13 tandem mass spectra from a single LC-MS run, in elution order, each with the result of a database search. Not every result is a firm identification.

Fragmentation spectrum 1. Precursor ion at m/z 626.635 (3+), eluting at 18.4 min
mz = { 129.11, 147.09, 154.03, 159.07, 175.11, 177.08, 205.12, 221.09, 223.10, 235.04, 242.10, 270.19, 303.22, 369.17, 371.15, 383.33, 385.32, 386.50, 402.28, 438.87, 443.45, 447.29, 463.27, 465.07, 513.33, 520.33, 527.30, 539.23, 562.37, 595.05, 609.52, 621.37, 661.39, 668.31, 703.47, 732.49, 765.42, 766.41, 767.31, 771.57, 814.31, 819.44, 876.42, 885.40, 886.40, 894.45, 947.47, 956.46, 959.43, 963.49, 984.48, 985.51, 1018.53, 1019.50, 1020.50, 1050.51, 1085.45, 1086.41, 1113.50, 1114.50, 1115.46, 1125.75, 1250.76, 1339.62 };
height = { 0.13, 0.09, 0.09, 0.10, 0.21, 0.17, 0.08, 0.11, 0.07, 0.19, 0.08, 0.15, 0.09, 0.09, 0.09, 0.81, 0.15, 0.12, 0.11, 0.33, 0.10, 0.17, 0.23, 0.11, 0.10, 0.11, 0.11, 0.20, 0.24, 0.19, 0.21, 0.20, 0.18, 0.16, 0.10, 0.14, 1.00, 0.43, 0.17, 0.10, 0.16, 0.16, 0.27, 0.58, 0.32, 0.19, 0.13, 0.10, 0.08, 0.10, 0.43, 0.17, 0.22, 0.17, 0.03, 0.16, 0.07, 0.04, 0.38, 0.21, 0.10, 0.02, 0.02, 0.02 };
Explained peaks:
y1 +R: 175.11
y2 +Q: 303.22
y3 +V: 402.28
y4 +H: 539.23
y4++: 270.19
y5 +E: 668.31
y6 +P: 765.42
y6++: 383.33
y7 +E: 894.45
b2 +[+42.0106]-AQ: 242.10
b3 +E: 371.15
b4 +R: 527.30
b7 +PSC: 814.31
b8 +A: 885.40
b8++: 443.45
b9 +V: 984.48
b10 +E: 1113.50
b12 +PE: 1339.62
y7-H2O: 876.42
b12-H2O++: 661.39
a10: 1085.45
y6 M+1: 766.41
b8 M+1: 886.40
b9 M+1: 985.51
b10 M+1: 1114.50
Shortlist:
#1 [+42.0106]-AQERPSCAVEPEHVQR (prob. 0.90)

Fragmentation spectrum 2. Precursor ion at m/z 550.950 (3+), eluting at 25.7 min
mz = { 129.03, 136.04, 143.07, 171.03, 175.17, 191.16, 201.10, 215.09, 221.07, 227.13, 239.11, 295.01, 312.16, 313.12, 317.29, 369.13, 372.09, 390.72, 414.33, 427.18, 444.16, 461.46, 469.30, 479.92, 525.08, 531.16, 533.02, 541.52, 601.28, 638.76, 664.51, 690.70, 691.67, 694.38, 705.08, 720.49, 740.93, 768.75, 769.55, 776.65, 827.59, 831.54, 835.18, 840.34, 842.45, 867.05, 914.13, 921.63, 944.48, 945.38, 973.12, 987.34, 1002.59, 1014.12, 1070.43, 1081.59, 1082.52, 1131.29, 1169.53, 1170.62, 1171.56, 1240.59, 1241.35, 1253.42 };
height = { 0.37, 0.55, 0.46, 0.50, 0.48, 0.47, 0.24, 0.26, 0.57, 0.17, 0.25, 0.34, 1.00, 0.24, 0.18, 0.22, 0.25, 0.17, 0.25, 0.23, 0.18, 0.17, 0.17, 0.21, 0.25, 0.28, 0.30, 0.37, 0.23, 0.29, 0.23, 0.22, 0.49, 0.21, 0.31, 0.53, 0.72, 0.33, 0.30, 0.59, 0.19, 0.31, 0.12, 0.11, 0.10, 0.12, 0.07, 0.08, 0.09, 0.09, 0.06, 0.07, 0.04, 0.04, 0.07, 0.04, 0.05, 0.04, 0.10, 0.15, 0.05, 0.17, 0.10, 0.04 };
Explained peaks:
y1 +R: 175.17
y2 +H: 312.16
y9++: 531.16
b2 +LS: 201.10
b7: 840.34
b9 +LE: 1082.52
b9++: 541.52
b10 +S: 1169.53
b11 +A: 1240.59
b9-H2O++: 533.02
Imm-Y: 136.04
Shortlist:
#1 LSYLLM[+15.9949]CLESAVHR (prob. 0.90)

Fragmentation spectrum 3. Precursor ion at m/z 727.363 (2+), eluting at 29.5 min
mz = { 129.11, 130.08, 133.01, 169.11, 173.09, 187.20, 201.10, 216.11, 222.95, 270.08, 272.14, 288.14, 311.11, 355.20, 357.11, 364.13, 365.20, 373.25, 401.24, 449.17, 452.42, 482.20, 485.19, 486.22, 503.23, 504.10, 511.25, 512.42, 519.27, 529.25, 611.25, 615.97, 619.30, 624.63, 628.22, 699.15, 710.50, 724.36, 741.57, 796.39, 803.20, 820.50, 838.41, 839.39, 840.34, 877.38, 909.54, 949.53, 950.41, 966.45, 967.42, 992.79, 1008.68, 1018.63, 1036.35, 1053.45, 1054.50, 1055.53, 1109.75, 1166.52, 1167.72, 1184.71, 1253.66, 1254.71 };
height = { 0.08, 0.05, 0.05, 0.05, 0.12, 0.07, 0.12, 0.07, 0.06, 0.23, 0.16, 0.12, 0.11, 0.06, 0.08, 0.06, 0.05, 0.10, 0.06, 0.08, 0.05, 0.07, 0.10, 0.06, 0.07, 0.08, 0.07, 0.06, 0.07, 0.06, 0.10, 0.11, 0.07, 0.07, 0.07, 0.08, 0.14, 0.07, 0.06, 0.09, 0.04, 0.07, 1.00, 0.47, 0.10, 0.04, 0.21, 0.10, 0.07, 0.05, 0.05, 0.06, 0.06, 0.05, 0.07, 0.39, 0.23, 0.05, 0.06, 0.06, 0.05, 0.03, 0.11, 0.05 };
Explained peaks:
y4: 482.20
y8: 838.41
y9 +Q: 966.45
y10 +S: 1053.45
y11 +I: 1166.52
y12 +S: 1253.66
b2 +IS: 201.10
b3 +S: 288.14
b4 +I: 401.24
y1-H2O: 129.11
y7-NH3: 724.36
y8-H2O: 820.50
y10-NH3: 1036.35
b3-H2O: 270.08
a2: 173.09
a4: 373.25
y8 M+1: 839.39
y10 M+1: 1054.50
y12 M+1: 1254.71
Shortlist:
#1 ISSISQPGSDFSTK (prob. 0.99)

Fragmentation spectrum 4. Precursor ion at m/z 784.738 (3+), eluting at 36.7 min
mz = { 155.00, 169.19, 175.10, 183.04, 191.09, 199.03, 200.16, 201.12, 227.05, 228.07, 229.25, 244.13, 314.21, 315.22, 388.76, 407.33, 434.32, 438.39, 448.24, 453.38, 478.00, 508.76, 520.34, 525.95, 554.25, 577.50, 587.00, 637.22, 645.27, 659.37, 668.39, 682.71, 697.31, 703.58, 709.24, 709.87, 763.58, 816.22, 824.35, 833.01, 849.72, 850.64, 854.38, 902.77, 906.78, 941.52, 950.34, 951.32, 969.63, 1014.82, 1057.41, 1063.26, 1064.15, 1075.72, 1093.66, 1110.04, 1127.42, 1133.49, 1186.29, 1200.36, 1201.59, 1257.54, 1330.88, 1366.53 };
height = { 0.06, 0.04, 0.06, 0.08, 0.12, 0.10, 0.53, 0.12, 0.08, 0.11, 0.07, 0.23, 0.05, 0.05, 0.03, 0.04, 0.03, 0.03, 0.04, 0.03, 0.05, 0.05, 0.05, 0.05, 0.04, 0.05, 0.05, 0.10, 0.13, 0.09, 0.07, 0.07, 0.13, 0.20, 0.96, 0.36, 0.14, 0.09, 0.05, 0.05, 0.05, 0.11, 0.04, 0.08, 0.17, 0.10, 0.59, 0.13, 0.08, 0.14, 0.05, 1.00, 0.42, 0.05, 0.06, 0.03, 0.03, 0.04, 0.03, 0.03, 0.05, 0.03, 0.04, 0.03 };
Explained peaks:
y2 +PK: 244.13
y12: 1257.54
y17++: 906.78
y18++ +S: 950.34
y19++ +E: 1014.82
y20++ +P: 1063.26
b2 +NL: 228.07
y2-NH3: 227.05
b6-NH3: 637.22
a2: 200.16
b13++ or y20+++: 709.24
Shortlist:
#1 NLPESLNNGRPQPAEGVTYAPK (prob. 0.90)

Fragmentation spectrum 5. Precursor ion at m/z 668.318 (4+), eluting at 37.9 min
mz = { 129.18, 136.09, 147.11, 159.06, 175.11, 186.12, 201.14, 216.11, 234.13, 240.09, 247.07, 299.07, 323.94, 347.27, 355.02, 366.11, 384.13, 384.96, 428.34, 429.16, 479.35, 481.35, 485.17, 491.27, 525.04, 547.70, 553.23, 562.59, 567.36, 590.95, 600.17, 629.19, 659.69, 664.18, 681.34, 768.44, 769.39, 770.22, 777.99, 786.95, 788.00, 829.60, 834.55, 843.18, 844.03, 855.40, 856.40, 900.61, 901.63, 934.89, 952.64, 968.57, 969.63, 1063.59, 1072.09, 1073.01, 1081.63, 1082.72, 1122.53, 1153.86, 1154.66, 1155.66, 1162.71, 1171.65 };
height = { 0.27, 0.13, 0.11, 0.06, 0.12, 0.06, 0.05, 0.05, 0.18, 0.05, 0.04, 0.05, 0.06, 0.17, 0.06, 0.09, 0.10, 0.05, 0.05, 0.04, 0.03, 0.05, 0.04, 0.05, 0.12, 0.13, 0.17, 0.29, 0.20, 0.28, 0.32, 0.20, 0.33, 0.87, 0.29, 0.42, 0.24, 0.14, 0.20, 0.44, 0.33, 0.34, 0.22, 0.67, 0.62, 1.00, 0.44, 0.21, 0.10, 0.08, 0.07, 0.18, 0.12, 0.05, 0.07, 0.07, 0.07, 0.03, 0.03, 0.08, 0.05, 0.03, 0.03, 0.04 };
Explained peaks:
y1 +K: 147.11
y2 +S: 234.13
y3 +L: 347.27
y5 +GY: 567.36
y6 +N: 681.34
y7 +S: 768.44
y8 +S: 855.40
y8++: 428.34
y9 +I: 968.57
y10 +L: 1081.63
b21++: 1162.71
y1-H2O: 129.18
y2-H2O: 216.11
b15-H2O++: 843.18
b20-H2O++: 1072.09
a4: 553.23
Imm-Y: 136.09
Imm-W: 159.06
y7 M+1: 769.39
y8 M+1: 856.40
y9 M+1: 969.63
y10 M+1: 1082.72
Shortlist:
#1 KYWCRQGASGM[+15.9949]CTTLISSNGYLSK (prob. 0.90)

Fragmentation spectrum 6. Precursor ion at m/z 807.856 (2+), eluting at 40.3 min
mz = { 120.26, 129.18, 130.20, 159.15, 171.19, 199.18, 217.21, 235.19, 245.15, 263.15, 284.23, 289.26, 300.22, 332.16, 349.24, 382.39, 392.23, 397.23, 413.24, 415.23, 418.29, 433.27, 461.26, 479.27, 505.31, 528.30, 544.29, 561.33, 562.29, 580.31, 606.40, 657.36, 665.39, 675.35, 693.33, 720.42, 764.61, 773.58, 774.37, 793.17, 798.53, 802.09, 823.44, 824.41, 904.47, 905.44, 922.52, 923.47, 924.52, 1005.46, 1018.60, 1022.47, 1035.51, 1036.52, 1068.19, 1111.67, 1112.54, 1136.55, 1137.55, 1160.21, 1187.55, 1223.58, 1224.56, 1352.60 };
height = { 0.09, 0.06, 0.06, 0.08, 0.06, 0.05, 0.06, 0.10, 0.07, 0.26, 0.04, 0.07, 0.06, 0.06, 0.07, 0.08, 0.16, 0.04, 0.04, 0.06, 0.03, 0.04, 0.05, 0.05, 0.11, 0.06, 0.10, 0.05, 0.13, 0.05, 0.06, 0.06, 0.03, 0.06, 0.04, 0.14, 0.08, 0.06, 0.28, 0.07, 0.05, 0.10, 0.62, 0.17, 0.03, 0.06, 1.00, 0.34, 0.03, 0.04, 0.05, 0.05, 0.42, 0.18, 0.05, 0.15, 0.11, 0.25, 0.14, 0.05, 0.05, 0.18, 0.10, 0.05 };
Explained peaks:
y3 +GGR: 289.26
y4 +E: 418.29
y5 +S: 505.31
y6 +T: 606.40
y7 +N: 720.42
y8 +C: 823.44
y9 +V: 922.52
y10 +I: 1035.51
y11 +T: 1136.55
y12 +S: 1223.58
y13 +E: 1352.60
b2 +FD: 263.15
b3 +E: 392.23
b4 +S: 479.27
b5 +T: 580.31
b6 +I: 693.33
y9-H2O: 904.47
y9-NH3: 905.44
y10-NH3: 1018.60
b2-H2O: 245.15
b4-H2O: 461.26
b5-H2O: 562.29
b6-H2O: 675.35
b7-H2O: 774.37
a2: 235.19
a6: 665.39
y8 M+1: 824.41
y9 M+1: 923.47
y10 M+1: 1036.52
y11 M+1: 1137.55
y12 M+1: 1224.56
Shortlist:
#1 FDESTIVCNTSEGGR (prob. 0.90)

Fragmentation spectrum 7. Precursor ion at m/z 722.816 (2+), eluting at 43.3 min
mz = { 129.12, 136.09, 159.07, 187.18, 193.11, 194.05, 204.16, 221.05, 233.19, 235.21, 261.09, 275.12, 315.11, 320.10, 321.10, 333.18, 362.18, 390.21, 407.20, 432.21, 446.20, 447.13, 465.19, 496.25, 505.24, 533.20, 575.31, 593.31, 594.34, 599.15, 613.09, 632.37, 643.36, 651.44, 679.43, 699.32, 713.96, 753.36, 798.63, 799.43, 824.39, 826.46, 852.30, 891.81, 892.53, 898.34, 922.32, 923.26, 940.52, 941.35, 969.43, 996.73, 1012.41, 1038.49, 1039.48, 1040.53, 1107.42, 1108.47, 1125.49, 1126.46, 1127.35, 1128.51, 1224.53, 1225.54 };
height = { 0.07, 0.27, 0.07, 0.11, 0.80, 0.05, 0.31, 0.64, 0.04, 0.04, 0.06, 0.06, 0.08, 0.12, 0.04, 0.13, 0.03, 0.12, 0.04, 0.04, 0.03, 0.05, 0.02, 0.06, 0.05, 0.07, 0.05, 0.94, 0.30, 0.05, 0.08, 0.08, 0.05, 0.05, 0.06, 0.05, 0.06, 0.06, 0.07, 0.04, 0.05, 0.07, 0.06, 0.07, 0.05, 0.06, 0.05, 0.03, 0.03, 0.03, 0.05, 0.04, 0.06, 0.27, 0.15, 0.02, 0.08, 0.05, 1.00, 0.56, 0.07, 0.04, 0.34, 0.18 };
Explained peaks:
y2 +GK: 204.16
y3 +E: 333.18
y7: 852.30
y9 +DA: 1038.49
b3 +KMM(ox): 407.20
b5 +DA: 593.31
y1-H2O: 129.12
y2-NH3: 187.18
y3-H2O: 315.11
b3-NH3: 390.21
b4-NH3: 505.24
b5-H2O: 575.31
b10-NH3: 1224.53
p-H2O++: 713.96
Imm-W: 159.07
b5 M+1: 594.34
y9 M+1: 1039.48
b10-NH3 M+1: 1225.54
Shortlist:
#1 KMM(ox)DAFDAWEGK (prob. 0.65)
#2 KM(ox)MDAFDAWEGK (prob. 0.25)

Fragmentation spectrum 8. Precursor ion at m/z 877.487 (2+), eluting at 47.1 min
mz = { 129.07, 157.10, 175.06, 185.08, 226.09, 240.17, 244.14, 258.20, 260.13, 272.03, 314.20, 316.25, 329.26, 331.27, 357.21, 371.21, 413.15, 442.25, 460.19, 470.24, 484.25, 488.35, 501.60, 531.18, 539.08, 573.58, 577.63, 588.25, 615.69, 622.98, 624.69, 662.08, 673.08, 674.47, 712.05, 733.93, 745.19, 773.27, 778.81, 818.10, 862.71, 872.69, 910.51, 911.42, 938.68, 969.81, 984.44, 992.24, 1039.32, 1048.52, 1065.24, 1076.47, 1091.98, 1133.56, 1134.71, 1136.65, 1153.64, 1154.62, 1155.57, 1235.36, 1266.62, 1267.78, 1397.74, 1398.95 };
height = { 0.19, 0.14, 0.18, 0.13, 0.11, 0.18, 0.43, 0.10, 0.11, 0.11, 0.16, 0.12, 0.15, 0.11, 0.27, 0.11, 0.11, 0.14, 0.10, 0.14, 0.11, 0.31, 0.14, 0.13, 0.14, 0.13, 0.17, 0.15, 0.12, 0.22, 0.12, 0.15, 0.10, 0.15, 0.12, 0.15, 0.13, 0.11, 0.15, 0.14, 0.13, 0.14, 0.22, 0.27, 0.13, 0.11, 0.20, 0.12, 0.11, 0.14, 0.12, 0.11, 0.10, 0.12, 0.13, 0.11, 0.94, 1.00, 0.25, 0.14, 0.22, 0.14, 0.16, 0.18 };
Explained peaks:
y2 +PK: 244.14
y10: 1153.64
y11 +I: 1266.62
y12 +M: 1397.74
b3 +GTV: 258.20
b4 +V: 357.21
b5 +M: 488.35
y1-H2O: 129.07
y2-H2O: 226.09
y10-NH3: 1136.65
b3-H2O: 240.17
a4: 329.26
a5: 460.19
b5-H2O or y4-NH3: 470.24
y11 M+1: 1267.78
Shortlist:
#1 GTVVMIPTFALHKDPK (prob. 0.90)

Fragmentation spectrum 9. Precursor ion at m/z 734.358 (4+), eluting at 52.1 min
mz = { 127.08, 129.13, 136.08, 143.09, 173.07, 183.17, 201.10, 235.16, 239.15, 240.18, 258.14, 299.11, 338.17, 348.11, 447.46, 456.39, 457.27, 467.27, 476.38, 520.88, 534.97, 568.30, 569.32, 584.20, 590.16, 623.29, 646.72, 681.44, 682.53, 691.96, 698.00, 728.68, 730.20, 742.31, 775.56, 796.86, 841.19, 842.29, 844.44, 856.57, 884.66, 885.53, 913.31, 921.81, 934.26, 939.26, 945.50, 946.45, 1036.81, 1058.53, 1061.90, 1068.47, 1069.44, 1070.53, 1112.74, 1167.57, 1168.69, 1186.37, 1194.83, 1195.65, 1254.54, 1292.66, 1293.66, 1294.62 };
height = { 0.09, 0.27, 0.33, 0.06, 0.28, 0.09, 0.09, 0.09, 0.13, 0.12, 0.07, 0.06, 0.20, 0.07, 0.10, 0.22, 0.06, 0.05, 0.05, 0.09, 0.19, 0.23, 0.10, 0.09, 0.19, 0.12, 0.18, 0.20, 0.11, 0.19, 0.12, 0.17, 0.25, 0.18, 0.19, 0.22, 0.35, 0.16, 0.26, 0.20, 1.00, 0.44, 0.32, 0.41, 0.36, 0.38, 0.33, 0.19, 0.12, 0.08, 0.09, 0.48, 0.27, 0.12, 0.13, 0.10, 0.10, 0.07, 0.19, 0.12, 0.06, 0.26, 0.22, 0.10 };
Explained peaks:
y2 +YR: 338.17
y3 +E: 467.27
y4 +T: 568.30
y5 +L: 681.44
y6 +Y: 844.44
y7 +T: 945.50
y8 +L: 1058.53
y9 +H: 1195.65
y10 +P: 1292.66
y12++ +EK: 775.56
y13++ +M: 841.19
y14++ +S: 884.66
y14+++: 590.16
y15++ +V: 934.26
y15+++: 623.29
y22+++: 921.81
b2 +GD: 173.07
b9: 1068.47
b9++: 534.97
b10 +V: 1167.57
b11 +S: 1254.54
b16++: 939.26
b18+++ +LT: 698.00
b10++ or y14-H2O+++: 584.20
p-H2O++++: 730.20
Imm-Y: 136.08
y4 M+1: 569.32
y5 M+1: 682.53
y7 M+1: 946.45
b9 M+1: 1069.44
y10 M+1: 1293.66
Shortlist:
#1 GDGNIRYYEVSMEKPHLTYLTEYR (prob. 0.99)

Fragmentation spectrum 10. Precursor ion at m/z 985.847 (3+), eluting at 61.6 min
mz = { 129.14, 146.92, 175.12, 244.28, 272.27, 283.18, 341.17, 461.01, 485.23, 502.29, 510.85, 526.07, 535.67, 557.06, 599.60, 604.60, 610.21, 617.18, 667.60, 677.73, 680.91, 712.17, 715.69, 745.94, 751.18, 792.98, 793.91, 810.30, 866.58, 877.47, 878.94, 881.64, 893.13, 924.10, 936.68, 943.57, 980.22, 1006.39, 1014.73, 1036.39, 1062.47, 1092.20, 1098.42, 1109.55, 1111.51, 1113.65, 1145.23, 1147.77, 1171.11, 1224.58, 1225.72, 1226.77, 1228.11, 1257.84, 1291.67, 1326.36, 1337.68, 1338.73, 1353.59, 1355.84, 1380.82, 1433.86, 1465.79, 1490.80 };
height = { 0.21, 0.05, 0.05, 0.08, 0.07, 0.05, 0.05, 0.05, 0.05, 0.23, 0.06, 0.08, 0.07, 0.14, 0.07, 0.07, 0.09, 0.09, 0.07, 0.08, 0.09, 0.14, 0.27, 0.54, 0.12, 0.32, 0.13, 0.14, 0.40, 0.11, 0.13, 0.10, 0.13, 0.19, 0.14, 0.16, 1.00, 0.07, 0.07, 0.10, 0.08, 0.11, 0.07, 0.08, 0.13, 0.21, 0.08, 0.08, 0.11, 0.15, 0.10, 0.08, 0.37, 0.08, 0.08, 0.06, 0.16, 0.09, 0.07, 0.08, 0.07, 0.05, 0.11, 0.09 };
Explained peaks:
y1 +K: 146.92
y5: 502.29
y6 +D: 617.18
y9 +YIL: 1006.39
y10 +C: 1109.55
y12 +ED: 1353.59
y12++: 677.73
y13++ +H: 745.94
y14++ +K: 810.30
b10: 1111.51
b12 +LL: 1337.68
b13 +K: 1465.79
b16++ +HED: 924.10
b19++ +CYI: 1113.65
b21++ +LD: 1228.11
b22++ +Q: 1291.67
y1-H2O: 129.14
y5-NH3: 485.23
b14-H2O++: 792.98
y15++ or b15++: 866.58
y11 or b11: 1224.58
b12 M+1: 1338.73
Shortlist:
#1 EVATRPLTQDLLKHEDCYILDQGGLK (prob. 0.90)

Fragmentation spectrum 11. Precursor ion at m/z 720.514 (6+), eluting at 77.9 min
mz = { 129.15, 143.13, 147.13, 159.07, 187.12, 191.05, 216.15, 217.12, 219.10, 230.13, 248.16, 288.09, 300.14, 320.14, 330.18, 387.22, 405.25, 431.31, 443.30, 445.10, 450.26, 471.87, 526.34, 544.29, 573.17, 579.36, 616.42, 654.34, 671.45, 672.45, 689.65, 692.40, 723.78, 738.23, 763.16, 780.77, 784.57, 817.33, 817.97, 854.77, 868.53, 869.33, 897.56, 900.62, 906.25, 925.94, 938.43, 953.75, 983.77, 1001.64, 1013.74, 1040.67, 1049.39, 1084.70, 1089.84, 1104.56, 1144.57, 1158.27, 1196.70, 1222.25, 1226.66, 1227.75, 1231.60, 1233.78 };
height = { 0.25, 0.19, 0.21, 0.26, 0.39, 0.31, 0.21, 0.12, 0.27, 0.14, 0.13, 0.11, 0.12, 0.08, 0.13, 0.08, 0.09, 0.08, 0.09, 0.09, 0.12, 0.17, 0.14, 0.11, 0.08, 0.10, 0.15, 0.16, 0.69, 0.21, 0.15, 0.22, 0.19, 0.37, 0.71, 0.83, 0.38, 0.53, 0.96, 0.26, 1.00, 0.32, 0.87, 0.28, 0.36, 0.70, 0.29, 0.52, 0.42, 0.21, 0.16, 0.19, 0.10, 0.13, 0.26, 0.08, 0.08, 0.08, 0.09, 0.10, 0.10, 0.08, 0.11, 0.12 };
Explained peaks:
y1 +K: 147.13
y2 +T: 248.16
y4 +MA: 450.26
y5 +E: 579.36
y6 +I: 692.40
y8++ +HL: 471.87
y10 +SD: 1144.57
y11 +S: 1231.60
y11++: 616.42
y18++: 1013.74
y20++ +AA: 1084.70
y27+++: 983.77
y34+++: 1233.78
b2 +VS: 187.12
b4 +MS: 405.25
b9: 906.25
y1-H2O: 129.15
y2-H2O: 230.13
b3-H2O: 300.14
b4-H2O: 387.22
a2: 159.07
Shortlist:
#1 VSMSSQNDGFFAVHLKEGSEAASKGDFLFSSDHLIEMATK (prob. 0.90)

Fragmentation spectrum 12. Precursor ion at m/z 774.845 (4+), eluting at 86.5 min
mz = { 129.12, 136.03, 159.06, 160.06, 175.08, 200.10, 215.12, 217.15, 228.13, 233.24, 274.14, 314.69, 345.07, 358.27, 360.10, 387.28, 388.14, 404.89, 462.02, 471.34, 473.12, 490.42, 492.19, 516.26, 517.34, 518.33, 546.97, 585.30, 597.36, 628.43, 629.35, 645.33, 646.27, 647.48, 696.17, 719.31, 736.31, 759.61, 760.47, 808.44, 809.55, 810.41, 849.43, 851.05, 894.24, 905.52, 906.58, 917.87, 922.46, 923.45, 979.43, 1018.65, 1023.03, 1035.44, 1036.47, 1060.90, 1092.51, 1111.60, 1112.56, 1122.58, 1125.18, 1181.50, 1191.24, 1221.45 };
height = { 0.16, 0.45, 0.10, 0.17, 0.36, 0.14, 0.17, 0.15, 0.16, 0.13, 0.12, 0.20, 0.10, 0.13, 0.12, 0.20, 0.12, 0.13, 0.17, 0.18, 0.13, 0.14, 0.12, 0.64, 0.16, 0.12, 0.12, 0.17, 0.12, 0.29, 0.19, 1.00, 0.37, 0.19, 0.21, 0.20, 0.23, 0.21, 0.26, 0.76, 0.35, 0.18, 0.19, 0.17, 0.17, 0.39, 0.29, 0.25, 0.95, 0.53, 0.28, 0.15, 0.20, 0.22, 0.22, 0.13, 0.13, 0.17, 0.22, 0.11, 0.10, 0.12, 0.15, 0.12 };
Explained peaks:
y1 +R: 175.08
y2 +V: 274.14
y3 +L: 387.28
y4 +E: 516.26
y5 +E: 645.33
y6 +Y: 808.44
y6++: 404.89
y7 +N: 922.46
y8 +I: 1035.44
y16++: 917.87
y20++: 1125.18
b2 +MT: 233.24
b6: 719.31
b8 +EM: 979.43
b9 +L: 1092.51
b15++: 851.05
b16++ +S: 894.24
b2-H2O: 215.12
b4-H2O: 473.12
Imm-Y: 136.03
y4 M+1: 517.34
y5 M+1: 646.27
y6 M+1: 809.55
y7 M+1: 923.45
Shortlist:
#1 MTEEEVEMLVAGHEDSNGCINYEELVR (prob. 0.90)

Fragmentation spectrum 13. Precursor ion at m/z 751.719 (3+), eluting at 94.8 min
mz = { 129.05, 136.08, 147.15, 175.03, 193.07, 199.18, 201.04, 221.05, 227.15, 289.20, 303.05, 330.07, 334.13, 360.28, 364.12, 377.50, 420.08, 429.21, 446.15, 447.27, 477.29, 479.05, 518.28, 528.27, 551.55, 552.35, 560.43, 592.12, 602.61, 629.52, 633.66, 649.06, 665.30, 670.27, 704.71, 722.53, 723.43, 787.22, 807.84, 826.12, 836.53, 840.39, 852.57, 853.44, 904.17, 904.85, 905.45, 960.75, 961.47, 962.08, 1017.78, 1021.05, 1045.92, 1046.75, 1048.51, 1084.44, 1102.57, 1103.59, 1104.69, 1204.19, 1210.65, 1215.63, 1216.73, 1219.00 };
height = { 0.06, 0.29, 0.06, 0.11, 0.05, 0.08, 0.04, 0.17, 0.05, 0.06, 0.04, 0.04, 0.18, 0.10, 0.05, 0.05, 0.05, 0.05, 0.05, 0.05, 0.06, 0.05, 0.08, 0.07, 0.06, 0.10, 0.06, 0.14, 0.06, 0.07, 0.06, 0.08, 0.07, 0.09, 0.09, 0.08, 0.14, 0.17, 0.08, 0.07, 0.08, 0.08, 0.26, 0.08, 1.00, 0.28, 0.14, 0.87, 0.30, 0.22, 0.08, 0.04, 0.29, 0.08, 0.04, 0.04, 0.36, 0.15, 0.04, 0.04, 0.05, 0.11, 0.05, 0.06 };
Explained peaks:
y1 +R: 175.03
y2 +K: 303.05
y3 +G: 360.28
y5 +TV: 560.43
y6 +Y: 723.43
y7 +I: 836.53
y9 +HE: 1102.57
y10 +I: 1215.63
y12++ +DL: 722.53
y13++ +E: 787.22
Imm-Y: 136.08
y9 M+1: 1103.59
y10 M+1: 1216.73
Shortlist:
#1 FGIICM[+15.9949]EDLIHEIYTVGKR (prob. 0.90)

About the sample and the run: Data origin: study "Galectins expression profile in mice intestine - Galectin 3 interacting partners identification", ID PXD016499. The sample was prepared from Mus musculus. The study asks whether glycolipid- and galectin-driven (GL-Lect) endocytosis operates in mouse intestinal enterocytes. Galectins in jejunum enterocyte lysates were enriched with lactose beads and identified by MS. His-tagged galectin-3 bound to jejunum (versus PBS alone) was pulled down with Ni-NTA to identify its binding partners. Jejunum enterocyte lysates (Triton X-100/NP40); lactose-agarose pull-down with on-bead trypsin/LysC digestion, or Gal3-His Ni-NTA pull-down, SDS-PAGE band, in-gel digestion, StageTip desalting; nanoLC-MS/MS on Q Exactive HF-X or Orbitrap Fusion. Experimental condition: strain: C57BL/6; material: jejunum enterocytes. The digestion used trypsin. The data were collected using HCD fragmentation. Fragments were measured at unit resolution, so match them within 0.5 m/z.